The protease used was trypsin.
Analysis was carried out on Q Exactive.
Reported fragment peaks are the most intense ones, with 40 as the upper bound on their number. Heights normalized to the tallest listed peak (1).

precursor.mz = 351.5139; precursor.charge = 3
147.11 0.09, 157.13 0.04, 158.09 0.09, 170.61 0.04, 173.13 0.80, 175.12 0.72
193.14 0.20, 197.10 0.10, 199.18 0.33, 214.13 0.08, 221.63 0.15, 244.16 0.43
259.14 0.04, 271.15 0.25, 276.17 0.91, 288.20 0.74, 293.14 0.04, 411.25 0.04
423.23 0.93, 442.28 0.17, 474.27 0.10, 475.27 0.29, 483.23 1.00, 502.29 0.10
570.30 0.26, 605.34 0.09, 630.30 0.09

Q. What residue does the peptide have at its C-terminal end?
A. R = arginine.

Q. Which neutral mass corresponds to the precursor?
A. Multiplying (m/z − 1.00728) by 3 gives a neutral mass of 1051.520 Da.

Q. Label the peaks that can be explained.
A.
- y1-NH3, 158.09
- y1, 175.12
- b2-NH3, 197.10
- b2, 214.13
- y2-NH3, 259.14
- b3, 271.15
- y2, 276.17
- y3, 423.23
- b5, 483.23
- y4, 570.30
- b6, 630.30

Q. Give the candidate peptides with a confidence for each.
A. GRGPDFFTR
Certainty: high, 99%
Runners-up: none in contention

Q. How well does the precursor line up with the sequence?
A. Compared with the calculated m/z (351.5139), the error amounts to -0.1 ppm.

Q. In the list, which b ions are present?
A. b2, b3, b5 and b6.

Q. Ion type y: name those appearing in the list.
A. y1, y2, y3 and y4.

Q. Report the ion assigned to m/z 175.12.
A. m/z 175.12 is identified as y1, representing the last residue (R), charge 1+.